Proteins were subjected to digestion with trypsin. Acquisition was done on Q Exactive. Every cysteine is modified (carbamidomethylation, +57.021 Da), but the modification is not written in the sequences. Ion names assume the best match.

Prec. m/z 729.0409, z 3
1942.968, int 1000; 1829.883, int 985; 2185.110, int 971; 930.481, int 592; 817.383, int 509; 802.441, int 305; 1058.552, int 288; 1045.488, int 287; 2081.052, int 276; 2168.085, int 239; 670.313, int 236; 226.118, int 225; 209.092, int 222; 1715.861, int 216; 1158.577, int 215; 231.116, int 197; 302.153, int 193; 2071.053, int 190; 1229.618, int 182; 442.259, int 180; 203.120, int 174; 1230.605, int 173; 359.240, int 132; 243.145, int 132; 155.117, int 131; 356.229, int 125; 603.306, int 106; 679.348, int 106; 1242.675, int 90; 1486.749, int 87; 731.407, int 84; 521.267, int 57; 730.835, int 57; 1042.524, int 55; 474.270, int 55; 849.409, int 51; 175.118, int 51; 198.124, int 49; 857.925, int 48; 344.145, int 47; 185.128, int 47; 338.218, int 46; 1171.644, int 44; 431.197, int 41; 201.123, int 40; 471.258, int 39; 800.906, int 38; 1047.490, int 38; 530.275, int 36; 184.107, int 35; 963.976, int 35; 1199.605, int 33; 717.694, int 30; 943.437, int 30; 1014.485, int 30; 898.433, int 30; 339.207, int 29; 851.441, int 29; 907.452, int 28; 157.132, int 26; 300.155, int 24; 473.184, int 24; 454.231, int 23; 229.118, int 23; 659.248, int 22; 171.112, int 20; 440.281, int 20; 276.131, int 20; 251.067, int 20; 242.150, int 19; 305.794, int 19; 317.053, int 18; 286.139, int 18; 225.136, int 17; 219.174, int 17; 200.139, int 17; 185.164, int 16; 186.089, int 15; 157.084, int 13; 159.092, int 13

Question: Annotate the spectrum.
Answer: 175.118 is y1, 359.240 is y3, 474.270 is y4, 603.306 is y5, 302.153 is y5++, 731.407 is y6, 802.441 is y7, 1058.552 is y9, 1171.644 is y10, 1242.675 is y11, 679.348 is y12++, 1486.749 is y13, 857.925 is y15++, 1829.883 is y16, 1942.968 is y17, 2071.053 is y18, 243.145 is b2, 356.229 is b3, 471.258 is b4, 943.437 is b8, 1014.485 is b9, 521.267 is y9-NH3++, 849.409 is y15-NH3++, 225.136 is b2-H2O, 226.118 is b2-NH3, 338.218 is b3-H2O, 339.207 is b3-NH3, 454.231 is b4-NH3, 2185.110 is precursor, 157.132 is internal AL-CO, 185.128 is internal AL, 200.139 is internal AK, 201.123 is internal LN[Deamidated]-CO, 229.118 is internal LN[Deamidated], 242.150 is internal LQ, 300.155 is internal DAL, 344.145 is internal LN[Deamidated]D, 473.184 is internal N[Deamidated]DLE

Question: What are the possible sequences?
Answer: NKLN[Deamidated]DLEDALQQAKEDLAR
Match confidence: 0.99